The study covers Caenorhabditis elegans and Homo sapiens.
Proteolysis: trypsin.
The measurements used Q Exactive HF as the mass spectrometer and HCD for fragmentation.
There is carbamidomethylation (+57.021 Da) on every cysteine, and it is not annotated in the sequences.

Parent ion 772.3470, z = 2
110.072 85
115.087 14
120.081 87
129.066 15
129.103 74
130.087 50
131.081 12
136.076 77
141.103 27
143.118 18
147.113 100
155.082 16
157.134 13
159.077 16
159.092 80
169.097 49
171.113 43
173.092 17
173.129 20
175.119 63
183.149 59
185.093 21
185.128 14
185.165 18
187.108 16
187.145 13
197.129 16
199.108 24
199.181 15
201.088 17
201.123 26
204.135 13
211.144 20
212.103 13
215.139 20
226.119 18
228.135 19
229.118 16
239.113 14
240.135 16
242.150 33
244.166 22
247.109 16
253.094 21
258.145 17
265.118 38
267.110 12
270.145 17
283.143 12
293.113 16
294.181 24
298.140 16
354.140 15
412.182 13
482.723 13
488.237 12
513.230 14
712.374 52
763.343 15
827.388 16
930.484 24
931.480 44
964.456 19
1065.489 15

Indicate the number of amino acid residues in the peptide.
12 amino acid residues.

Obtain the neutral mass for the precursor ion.
The neutral mass is 1542.679 Da, from (m/z − 1.00728) × 2.

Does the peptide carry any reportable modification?
No modification to report.

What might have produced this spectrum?
- EYWTHDPYSAFK 99%

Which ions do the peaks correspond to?
110.072 is immonium H | 120.081 is immonium F | 129.103 is y1-H2O | 130.087 is y1-NH3 | 136.076 is immonium Y | 147.113 is y1 | 159.092 is immonium W | 265.118 is a2 | 293.113 is b2 | 294.181 is y2 | 354.140 is THD internal | 482.723 is y8^2 | 712.374 is y6 | 763.343 is parent-H2O^2 | 827.388 is y7 | 964.456 is y8 | 1065.489 is y9

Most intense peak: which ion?
The signal at m/z 147.113 is annotated y1: the last residue (K), charge 1+.

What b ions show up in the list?
b2.

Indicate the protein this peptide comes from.
N-acyl-aliphatic-L-amino acid amidohydrolase (C06A6.4, Q5WRS4, Caenorhabditis elegans), residues 83 to 94.